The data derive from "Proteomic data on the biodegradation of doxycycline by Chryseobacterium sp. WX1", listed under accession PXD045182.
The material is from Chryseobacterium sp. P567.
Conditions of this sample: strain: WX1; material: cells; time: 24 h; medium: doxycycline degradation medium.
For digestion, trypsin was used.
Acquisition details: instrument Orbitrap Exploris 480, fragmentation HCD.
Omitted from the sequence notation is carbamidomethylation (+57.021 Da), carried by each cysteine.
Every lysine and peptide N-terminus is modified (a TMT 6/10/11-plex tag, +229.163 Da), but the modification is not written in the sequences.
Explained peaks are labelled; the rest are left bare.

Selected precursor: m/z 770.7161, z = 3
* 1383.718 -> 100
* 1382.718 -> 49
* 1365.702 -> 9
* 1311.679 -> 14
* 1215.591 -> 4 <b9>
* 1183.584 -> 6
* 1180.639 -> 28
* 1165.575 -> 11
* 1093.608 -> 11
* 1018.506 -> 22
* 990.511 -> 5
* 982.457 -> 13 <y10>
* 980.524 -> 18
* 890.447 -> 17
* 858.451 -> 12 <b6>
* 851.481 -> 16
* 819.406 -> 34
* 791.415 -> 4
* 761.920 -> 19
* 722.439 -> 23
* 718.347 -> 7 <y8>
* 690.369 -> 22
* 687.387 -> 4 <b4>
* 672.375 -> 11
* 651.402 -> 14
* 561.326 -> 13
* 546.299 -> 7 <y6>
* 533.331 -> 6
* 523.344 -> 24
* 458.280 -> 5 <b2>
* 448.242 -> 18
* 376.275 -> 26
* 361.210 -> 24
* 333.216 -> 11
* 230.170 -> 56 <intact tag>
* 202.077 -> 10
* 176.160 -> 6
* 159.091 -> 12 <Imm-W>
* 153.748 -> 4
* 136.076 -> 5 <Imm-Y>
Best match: IDTQGNWGNIYTGDSAAAAR, 0.90
Mods: only the fixed ones
Formula: C96[13C]4H153N28[15N]O34
Monoisotopic mass: 2309.1239 Da
Explained intensity: 18%
Backbone bonds with an ion: 7 of 19
Measured neutral mass: 2309.126 Da
Residues whose order the peaks leave open: I1-D2, T3-Q4, G5-N6, W7-N9, Y11-T12, G13-D14, S15-R20